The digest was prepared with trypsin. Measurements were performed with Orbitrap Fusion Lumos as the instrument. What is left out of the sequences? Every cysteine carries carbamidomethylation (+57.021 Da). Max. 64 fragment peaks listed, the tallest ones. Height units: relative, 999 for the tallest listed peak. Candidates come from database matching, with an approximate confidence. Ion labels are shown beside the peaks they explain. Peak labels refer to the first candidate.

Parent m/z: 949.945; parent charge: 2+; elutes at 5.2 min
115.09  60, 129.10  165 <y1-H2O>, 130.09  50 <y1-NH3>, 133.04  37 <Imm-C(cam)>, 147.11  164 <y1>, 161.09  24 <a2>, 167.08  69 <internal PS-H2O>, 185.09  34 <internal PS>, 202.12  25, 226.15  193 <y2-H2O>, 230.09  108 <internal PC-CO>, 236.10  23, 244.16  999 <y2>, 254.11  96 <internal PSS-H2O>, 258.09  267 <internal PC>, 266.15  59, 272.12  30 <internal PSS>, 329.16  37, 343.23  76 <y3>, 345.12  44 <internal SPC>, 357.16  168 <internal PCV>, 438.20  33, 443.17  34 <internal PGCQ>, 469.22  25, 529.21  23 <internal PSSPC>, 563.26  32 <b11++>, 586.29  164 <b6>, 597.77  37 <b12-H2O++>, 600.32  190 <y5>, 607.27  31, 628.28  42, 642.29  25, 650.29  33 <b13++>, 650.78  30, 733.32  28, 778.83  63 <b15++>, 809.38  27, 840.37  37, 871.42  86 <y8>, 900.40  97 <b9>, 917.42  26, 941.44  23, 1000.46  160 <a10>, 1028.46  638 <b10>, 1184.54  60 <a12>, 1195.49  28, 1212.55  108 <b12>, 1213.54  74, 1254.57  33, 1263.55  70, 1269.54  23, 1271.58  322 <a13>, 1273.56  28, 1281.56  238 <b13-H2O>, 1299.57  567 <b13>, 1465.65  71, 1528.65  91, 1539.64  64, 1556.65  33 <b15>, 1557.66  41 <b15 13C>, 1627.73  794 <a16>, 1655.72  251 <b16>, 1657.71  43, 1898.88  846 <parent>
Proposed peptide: STSGPRPGCQPSSPCVPK
ID confidence: 99%
Mods: only the fixed ones
Chemical formula: C77H127N25O27S2
Intensity explained: 87%
Cleavages seen: 9 of 17
Stretches of unproven order: S1-R6, P7-C9, P14-C15